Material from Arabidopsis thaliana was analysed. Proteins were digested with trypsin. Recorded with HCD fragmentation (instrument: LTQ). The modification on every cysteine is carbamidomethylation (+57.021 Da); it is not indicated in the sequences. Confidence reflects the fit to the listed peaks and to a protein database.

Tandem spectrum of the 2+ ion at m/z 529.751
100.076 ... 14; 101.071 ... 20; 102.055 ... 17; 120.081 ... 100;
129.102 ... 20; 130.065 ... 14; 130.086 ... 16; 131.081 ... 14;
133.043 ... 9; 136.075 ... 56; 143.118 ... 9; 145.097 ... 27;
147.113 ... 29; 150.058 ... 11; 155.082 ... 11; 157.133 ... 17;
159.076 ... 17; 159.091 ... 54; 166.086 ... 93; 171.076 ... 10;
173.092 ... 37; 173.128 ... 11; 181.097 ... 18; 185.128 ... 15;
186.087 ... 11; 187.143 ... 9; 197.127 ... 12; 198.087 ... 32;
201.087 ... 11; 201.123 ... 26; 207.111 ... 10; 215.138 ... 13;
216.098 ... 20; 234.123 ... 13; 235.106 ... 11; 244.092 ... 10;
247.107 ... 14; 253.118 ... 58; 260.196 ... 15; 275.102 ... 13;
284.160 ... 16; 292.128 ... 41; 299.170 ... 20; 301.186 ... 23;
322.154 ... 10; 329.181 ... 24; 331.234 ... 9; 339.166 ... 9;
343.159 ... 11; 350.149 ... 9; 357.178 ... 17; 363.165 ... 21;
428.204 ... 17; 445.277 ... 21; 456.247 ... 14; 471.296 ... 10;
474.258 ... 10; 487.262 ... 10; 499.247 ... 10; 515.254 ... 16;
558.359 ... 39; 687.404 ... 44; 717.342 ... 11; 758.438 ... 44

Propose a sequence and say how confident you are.
ASGLWYQSF (confidence 0.99)

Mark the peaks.
immonium Q 101.071, immonium F 120.081, a2 131.081, immonium Y 136.075, b2 159.076, immonium W 159.091, y1 166.086, b3-H2O 198.087, b3 216.098, y2-H2O 235.106, y2 253.118, a4 301.186, b4 329.181, y3-H2O 363.165

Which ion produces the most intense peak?
The peak at m/z 120.081 is assigned to immonium F, which represents the immonium ion of phenylalanine.

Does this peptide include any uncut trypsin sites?
None were missed.